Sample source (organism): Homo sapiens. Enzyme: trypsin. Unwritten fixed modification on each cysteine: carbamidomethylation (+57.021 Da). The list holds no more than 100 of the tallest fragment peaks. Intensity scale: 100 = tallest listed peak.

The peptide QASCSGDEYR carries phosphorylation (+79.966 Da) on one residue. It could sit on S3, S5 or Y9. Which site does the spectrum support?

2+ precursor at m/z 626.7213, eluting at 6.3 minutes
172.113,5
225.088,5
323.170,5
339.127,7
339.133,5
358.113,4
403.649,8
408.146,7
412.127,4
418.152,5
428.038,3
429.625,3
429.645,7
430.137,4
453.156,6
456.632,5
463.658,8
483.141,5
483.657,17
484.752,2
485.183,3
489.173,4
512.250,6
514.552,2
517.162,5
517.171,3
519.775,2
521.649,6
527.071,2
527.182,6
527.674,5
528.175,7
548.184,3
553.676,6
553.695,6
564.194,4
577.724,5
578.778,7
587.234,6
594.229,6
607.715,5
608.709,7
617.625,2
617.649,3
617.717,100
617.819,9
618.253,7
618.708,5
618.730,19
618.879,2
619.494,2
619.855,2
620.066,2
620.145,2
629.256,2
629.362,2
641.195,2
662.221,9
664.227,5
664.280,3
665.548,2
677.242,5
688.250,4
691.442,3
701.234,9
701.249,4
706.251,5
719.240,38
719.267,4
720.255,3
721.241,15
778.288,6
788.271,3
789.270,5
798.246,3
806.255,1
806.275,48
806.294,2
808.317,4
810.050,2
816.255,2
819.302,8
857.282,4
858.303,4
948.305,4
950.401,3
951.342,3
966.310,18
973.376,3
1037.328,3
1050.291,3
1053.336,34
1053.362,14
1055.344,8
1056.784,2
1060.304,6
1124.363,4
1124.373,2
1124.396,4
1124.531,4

Fits Y9, not S5: y(2) at 418.152, y(4) at 662.221 and y(5) at 719.240. A fit to y(5) at 719.240, y(6) at 806.275 and y(7) at 966.310 is obtained with Y9 and not with S3. site: Y9 | peptide: QASCSGDEY(ph)R.

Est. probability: 0.99
Fragment matches: prec-H2O++ 617.717 | y(6) 806.275 | y(5) 719.240 | y(8) 1053.336 | y(7) 966.310 | y(7)++ 483.657 | y(5)-H2O 701.234 | y(4) 662.221 | y(9)-H2O++ 553.676 | b(9)-H2O 1060.304 | y(2) 418.152 | prec-H3PO4++ 577.724 | b(7) 706.251 | b(4)-NH3 430.137 | y(7)-H2O 948.305 | b(5)-NH3 517.171 | y(6)-H2O 788.271 | y(9) 1124.373